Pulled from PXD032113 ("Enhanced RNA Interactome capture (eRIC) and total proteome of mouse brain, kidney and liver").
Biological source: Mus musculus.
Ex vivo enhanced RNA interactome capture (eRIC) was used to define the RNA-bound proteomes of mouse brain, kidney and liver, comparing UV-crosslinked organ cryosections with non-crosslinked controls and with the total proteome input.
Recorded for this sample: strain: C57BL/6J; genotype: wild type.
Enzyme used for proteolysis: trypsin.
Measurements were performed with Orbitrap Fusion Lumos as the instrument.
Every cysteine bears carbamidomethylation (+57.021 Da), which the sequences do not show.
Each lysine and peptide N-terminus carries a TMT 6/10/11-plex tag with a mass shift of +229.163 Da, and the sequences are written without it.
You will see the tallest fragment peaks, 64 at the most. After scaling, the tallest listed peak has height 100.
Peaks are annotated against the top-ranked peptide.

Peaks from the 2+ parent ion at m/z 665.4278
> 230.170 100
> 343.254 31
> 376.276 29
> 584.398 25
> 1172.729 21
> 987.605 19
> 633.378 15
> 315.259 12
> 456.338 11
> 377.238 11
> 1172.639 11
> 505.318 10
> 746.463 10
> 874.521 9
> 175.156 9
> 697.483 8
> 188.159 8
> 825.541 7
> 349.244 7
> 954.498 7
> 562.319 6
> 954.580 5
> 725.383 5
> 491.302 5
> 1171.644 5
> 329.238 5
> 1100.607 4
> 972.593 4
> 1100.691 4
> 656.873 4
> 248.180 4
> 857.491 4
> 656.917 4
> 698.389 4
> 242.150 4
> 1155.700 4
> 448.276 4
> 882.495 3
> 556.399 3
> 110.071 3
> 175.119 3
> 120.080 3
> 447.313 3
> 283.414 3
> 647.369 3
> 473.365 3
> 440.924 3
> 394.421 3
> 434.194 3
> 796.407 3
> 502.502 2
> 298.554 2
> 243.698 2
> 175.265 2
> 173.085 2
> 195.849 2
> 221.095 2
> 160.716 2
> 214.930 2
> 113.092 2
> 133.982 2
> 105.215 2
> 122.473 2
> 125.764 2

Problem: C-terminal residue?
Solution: The residue is lysine (K).

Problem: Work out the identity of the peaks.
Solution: 230.17 -> intact tag | 242.15 -> LQ internal | 315.26 -> a1 | 343.25 -> b1 | 376.28 -> y1 | 456.34 -> b2 | 505.32 -> y2 | 556.40 -> a3 | 584.40 -> b3 | 633.38 -> y3 | 656.92 -> precursor-NH3^2+ | 697.48 -> b4 | 746.46 -> y4 | 825.54 -> b5 | 857.49 -> y5-NH3 | 874.52 -> y5 | 954.58 -> b6 | 987.61 -> y6

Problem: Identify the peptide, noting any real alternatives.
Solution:
#1 LLQIQEK (prob. 98%)

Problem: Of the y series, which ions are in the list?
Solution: y1, y2, y3, y4, y5 and y6.